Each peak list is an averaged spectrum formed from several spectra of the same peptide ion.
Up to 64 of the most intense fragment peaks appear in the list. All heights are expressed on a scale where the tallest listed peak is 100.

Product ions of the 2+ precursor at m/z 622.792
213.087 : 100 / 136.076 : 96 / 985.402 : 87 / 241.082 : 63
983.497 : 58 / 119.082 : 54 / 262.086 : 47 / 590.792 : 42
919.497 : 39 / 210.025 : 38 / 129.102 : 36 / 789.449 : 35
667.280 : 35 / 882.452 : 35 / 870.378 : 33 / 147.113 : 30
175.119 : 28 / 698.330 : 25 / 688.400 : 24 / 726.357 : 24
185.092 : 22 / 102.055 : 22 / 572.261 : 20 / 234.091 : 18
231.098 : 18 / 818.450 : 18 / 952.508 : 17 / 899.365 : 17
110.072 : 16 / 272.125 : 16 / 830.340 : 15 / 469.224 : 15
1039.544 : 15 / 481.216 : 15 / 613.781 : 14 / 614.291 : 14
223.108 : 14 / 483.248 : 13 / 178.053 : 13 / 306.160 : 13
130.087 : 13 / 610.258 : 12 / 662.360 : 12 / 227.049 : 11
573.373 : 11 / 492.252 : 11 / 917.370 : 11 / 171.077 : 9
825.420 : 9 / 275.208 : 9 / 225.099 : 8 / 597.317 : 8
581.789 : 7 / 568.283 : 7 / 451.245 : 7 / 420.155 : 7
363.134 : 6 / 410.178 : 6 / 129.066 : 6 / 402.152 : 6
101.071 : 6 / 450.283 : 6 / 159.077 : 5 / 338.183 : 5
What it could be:
- TC[Carbamidomethyl]TGVEM[Oxidation]FRK (0.99)
Molecular formula: C51H85N15O17S2; Calculated monoisotopic mass: 1243.5689 Da; Intensity explained: 34%; Bonds covered: 8 of 9
Interpreted peaks:
ion	m/z
immonium E	102.055
y1-18	129.102
y1-17	130.087
y1	147.113
a2	234.091
b2	262.086
b3	363.134
b4	420.155
y3	450.283
y8-18(2+)	483.248
y8(2+)	492.252
y9(2+)	572.261
precursor-64(2+)	590.792
y4	597.317
precursor-18(2+)	613.781
precursor-18(2+) 13C	614.291
y5-64	662.360
y5	726.357
y7-64	818.450
y6	825.420
y7	882.452
y8-64	919.497
y8	983.497

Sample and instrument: Organism: Escherichia coli. Fragmentation | HCD.